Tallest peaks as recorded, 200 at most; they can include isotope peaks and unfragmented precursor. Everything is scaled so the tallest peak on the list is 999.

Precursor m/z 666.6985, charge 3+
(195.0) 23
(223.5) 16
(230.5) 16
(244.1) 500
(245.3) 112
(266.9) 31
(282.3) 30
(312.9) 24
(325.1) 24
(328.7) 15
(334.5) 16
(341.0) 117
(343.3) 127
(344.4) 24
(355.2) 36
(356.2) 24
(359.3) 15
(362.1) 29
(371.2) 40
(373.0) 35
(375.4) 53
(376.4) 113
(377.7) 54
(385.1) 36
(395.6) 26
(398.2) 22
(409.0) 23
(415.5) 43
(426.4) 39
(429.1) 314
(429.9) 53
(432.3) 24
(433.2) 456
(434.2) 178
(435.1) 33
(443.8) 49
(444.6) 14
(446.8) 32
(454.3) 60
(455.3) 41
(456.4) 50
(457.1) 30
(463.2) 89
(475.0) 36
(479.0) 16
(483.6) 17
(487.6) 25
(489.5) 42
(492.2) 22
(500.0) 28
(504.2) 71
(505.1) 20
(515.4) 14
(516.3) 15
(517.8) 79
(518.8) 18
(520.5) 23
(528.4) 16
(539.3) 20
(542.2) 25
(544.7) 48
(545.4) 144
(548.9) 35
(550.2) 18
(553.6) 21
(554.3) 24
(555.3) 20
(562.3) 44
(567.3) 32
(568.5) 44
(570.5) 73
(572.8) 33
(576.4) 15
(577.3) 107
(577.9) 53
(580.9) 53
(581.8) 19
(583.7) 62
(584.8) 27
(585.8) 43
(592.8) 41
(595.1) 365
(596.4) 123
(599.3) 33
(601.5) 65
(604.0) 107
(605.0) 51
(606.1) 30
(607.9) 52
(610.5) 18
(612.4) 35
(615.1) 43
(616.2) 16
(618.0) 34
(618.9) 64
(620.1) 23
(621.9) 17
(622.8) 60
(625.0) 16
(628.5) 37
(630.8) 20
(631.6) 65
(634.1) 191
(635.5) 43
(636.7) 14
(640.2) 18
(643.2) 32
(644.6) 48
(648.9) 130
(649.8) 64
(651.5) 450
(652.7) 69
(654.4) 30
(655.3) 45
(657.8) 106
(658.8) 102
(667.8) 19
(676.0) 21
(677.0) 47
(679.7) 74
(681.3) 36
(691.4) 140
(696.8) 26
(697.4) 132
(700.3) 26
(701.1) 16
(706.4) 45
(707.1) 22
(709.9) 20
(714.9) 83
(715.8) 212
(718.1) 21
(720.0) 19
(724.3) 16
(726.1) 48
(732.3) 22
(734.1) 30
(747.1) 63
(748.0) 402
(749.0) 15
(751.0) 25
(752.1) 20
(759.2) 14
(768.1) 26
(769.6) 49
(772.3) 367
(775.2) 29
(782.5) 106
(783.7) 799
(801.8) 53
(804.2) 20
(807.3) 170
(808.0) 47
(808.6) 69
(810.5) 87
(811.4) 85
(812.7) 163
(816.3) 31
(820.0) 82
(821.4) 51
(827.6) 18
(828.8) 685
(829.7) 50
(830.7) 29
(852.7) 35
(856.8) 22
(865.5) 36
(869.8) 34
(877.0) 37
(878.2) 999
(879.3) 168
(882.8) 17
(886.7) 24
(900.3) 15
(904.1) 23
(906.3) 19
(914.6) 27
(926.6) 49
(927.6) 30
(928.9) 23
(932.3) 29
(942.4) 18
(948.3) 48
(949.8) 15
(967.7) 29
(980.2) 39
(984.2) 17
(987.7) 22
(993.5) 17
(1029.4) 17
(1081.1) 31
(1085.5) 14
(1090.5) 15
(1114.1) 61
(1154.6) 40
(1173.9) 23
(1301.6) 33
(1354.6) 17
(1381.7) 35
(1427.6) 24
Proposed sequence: (+229.16)-M(+15.99)DDVTPQGVLGAILVPQ (strong)
PTMs: a TMT 6/10/11-plex tag on the N-terminus and oxidation on M1 | Molecular formula: C85[13C]4H149N20[15N]O28S | Precursor error: +1.5 ppm | Intensity explained: 31% | Bond coverage: 9 of 16 | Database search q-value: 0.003 | Protein match: Ribonuclease TUDOR 1 (PAPYR_394, A0ABQ8UVL2) | Protein positions: 231-247 | Taxon: Paratrimastix pyriformis | Neutral mass: 1997.074 Da | Cleavage: one end was not made by the enzyme | Order taken from the database: M1-D2, D3-T5, P6-G8, G11-A12, P16-Q17
Ion assignments: 878.2 is b15++ | 828.8 is b14++ | 244.1 is y2 | 651.5 is b10++ | 772.3 is b13++ | 595.1 is b9++ | 715.8 is b12++ | 807.3 is b5 | 545.4 is b8++ | 697.4 is y7 | 343.3 is y3 | 810.5 is y8 | 456.4 is y4 | 1301.6 is b10 | 492.2 is b2

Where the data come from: Biological source: Paratrimastix pyriformis. Conditions of this sample: material: cells; tmt channels: differential centrifugation subcellular fractions (LOPIT). The peptides come from proteins digested with trypsin. Fragmentation was carried out by CID, with Orbitrap Fusion as the instrument. Fragment masses are of low resolution, good to about 0.5 m/z.